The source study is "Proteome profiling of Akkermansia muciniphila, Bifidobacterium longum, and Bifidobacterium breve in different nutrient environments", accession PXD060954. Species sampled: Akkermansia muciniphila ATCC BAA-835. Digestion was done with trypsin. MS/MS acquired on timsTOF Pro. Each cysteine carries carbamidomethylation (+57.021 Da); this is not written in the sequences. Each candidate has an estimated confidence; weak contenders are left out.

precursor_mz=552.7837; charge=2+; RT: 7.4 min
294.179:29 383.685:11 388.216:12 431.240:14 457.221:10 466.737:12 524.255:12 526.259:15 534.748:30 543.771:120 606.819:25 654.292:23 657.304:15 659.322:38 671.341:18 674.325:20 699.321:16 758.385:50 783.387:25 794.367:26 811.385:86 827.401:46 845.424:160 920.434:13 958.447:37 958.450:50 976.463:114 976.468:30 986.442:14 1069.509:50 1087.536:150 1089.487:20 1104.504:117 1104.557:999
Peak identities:
- prec, 1104.557
- y7, 845.424
- prec-H2O^2, 543.771
- b7, 811.385
- y6, 758.385
- b8, 958.450
- y7-H2O, 827.401
- y5, 659.322
- y8, 976.468
- y2, 294.179
- a7, 783.387
- b6, 674.325
- b6-NH3, 657.304
- y3, 431.240
Top candidate: KMSVNNHFK 99%
Chemical formula: C48H77N15O13S
Calculated monoisotopic mass: 1103.5546 Da
Error: -1.6 ppm
Bond coverage: 7 of 8
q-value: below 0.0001
Protein match: Uncharacterized protein (Amuc_1656, B2UM31)
Precursor neutral mass: 1103.553 Da
Residues the ladder does not order: none